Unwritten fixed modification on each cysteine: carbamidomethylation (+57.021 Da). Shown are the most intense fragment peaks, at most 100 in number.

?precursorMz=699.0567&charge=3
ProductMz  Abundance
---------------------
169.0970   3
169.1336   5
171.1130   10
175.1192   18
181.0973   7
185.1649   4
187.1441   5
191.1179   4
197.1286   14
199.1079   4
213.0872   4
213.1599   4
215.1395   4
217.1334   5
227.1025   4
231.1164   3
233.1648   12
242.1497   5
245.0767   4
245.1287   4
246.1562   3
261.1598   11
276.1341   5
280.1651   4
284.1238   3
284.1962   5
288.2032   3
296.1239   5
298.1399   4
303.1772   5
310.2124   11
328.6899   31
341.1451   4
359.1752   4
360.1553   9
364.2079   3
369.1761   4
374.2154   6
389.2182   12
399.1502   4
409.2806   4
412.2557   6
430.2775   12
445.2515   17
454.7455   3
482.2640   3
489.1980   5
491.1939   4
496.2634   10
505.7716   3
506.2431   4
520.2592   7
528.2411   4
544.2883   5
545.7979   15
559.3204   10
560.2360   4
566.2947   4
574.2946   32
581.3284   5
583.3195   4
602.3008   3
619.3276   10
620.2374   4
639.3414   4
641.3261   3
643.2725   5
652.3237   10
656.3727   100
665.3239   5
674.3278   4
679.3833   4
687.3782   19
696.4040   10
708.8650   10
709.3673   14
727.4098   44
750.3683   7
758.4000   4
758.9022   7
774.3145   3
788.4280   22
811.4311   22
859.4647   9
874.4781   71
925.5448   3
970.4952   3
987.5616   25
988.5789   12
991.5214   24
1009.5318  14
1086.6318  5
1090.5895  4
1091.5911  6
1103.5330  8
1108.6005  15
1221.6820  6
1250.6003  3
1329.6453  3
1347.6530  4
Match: VALQGNIDPTVLFAPEAAIR
Chance of being right: 99%
Also possible: none close
Modified residues: none | Calculated mass: 2094.1473 Da | Mass error: +0.4 ppm | Explained intensity: 54% | Cleavages seen: 15 of 19 | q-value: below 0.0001 | Protein match: Uroporphyrinogen decarboxylase (hemE, Q0K5N1) | Position in protein: 289-308 | Species: Cupriavidus necator | Stretches of unproven order: V1-A2, G5-N6, P9-T10
Marked peaks: 169.0970 = int(AP), 171.1130 = b2, 175.1192 = y1, 181.0973 = int(PT-H2O), 185.1649 = int(VL-CO), 199.1079 = int(PT), 213.0872 = int(DP), 213.1599 = int(VL), 227.1025 = int(PE), 242.1497 = int(LQ), 280.1651 = y5²⁺, 284.1962 = b3, 288.2032 = y2, 298.1399 = int(APE), 328.6899 = y6²⁺, 364.2079 = y7²⁺, 369.1761 = int(APEA), 412.2557 = b4, 430.2775 = y4, 482.2640 = int(PEAAI), 559.3204 = y5, 566.2947 = b6-NH3, 583.3195 = b6, 639.3414 = y6-NH3, 656.3727 = y6, 679.3833 = b7-NH3, 696.4040 = b7, 727.4098 = y7, 811.4311 = b8, 874.4781 = y8, 987.5616 = y9, 991.5214 = b10-H2O, 1009.5318 = b10, 1086.6318 = y10, 1090.5895 = b11-H2O, 1091.5911 = b11-H2O isotope, 1108.6005 = b11, 1221.6820 = b12
Probably mixed in: IFQMVMPFDEATLEAAQR (3+), giving 261.1598 = b2, 303.1772 = y2, 374.2154 = y3, 389.2182 = b3, 445.2515 = y4, 520.2592 = b4, 574.2946 = y5, 619.3276 = b5, 687.3782 = y6, 750.3683 = b6, 788.4280 = y7, 859.4647 = y8, 1103.5330 = y10, 1250.6003 = y11, 1347.6530 = y12

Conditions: The sample derives from Cupriavidus necator H16. Conditions of this sample: strain: H16 (DSM 428); genome: GCA_000009285.2; material: whole cells; setting: chemostat steady state; medium: minimal medium, ammonium limitation (fructose carbon source); dilution rate: 0.25 per hour. Digestion protease: trypsin. Acquired on Q Exactive HF with HCD.